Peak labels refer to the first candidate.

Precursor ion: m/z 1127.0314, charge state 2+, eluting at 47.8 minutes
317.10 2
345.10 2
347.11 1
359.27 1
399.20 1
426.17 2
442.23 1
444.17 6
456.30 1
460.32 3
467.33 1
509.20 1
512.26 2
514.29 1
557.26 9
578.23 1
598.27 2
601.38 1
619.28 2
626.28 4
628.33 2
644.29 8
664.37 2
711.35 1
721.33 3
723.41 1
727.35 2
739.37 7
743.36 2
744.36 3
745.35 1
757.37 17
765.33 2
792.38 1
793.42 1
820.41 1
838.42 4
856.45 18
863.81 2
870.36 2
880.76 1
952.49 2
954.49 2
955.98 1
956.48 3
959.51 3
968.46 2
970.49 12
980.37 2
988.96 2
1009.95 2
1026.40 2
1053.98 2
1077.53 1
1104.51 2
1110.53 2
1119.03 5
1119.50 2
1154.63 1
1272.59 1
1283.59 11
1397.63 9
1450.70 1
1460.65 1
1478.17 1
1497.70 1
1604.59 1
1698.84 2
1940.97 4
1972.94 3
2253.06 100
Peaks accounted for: 345.10 = b(4), 359.27 = y(3), 426.17 = b(5)-H2O, 444.17 = b(5), 460.32 = y(4), 557.26 = b(6), 626.28 = b(7)-H2O, 644.29 = b(7), 664.37 = y(6), 739.37 = b(8)-H2O, 757.37 = b(8), 793.42 = y(7), 838.42 = b(9)-H2O, 856.45 = b(9), 952.49 = b(10)-H2O, 956.48 = y(8), 970.49 = b(10), 1283.59 = y(11), 1397.63 = y(12), 1460.65 = b(14), 2253.06 = p
Proposed peptides: {"DGGDVISLVNPDDYEGM[Oxidation]TVLK": "confident, 99%"}
Calculated mass: 2252.0518 Da
Share of listed intensity explained: 72%
Backbone bonds with an ion: 12 of 20
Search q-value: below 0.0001
Taxon: Flavobacterium johnsoniae
Order taken from the database: D1-D4, P11-D13, G16-M17, V19-K21

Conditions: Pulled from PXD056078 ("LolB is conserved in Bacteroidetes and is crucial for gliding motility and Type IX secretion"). Source organism: Flavobacterium johnsoniae. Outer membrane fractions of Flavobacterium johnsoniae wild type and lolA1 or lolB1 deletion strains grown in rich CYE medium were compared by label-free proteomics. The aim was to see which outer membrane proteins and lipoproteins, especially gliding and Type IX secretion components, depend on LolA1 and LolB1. Protease used: trypsin. The peptides were measured on timsTOF Pro.